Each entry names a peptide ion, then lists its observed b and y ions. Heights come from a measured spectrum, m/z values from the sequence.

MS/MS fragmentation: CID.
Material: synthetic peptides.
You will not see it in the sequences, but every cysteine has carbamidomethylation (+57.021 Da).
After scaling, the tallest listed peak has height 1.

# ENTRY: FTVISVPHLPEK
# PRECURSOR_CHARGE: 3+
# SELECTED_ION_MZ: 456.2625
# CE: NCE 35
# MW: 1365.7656
Peak m/z  INTENSITY  Annotation
249.1234  0.150  b2
348.1918  0.010  b3
360.7056  0.130  y6++
373.2082  0.050  y3
410.2398  0.030  y7++
486.2922  0.010  y4
510.2979  0.340  y9++
559.8320  1.000  y10++
610.8373  0.080  b11++
720.4039  0.110  y6
906.5043  0.050  y8
//

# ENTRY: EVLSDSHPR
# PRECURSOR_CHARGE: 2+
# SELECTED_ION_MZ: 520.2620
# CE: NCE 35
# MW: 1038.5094
Peak m/z  INTENSITY  Annotation
175.1190  0.333  y1
229.1183  0.250  b2
272.1717  1.000  y2
342.2024  0.083  b3
349.6645  0.250  y6++
384.6798  0.083  b7++
406.2065  0.917  y7++
409.2306  0.167  y3
429.2344  0.083  b4
433.2061  0.083  b8++
455.7407  0.250  y8++
496.2627  0.667  y4
611.2896  0.333  y5
698.3217  0.750  y6
768.3522  0.417  b7
811.4057  0.750  y7
865.4050  0.083  b8
910.4741  0.750  y8
//

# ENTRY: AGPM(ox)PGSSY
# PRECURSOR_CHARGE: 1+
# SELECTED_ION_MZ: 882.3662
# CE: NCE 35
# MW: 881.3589
Peak m/z  INTENSITY  Annotation
373.1540  0.130  b4
510.2195  1.000  y5
527.2283  0.040  b6
614.2603  0.120  b7
657.2549  0.010  y6
701.2923  0.150  b8
754.3076  0.440  y7
811.3291  0.030  y8
//